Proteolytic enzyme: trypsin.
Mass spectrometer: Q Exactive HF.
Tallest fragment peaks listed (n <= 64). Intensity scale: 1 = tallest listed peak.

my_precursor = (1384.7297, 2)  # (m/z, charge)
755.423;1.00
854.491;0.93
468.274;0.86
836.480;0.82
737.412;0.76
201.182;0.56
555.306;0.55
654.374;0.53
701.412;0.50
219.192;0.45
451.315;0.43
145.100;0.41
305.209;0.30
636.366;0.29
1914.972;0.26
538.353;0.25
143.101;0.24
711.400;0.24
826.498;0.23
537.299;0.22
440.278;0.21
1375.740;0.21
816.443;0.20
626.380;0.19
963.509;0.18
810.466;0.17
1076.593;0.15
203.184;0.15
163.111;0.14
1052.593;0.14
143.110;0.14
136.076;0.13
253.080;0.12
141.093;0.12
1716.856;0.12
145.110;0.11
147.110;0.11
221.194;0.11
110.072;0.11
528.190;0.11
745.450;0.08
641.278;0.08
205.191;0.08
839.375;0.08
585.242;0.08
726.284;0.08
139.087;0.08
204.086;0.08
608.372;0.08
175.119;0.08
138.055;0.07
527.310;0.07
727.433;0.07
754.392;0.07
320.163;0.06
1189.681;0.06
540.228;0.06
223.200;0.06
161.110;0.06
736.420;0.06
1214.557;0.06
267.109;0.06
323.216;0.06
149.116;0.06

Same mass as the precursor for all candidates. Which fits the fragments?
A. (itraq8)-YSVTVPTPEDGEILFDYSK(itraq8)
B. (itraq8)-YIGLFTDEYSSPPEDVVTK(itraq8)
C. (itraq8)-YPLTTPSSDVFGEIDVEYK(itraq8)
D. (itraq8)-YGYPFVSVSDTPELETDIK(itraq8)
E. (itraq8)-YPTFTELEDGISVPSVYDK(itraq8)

A ((itraq8)-YSVTVPTPEDGEILFDYSK(itraq8)).

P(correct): 99%
Peak assignments:
755.423: b4
854.491: b5
468.274: b1
836.480: b5-H2O
737.412: b4-H2O
555.306: b2
654.374: b3
701.412: y3
451.315: y1
636.366: b3-H2O
1914.972: y14
538.353: y2
826.498: a5
537.299: b2-H2O
440.278: a1
1375.740: y9
816.443: y4
626.380: a3
963.509: y5
1076.593: y6
1052.593: b7
136.076: immonium Y
1716.856: y12
528.190: int PEDGE
641.278: int PEDGEI
527.310: a2
727.433: a4
1189.681: y7
540.228: int PTPED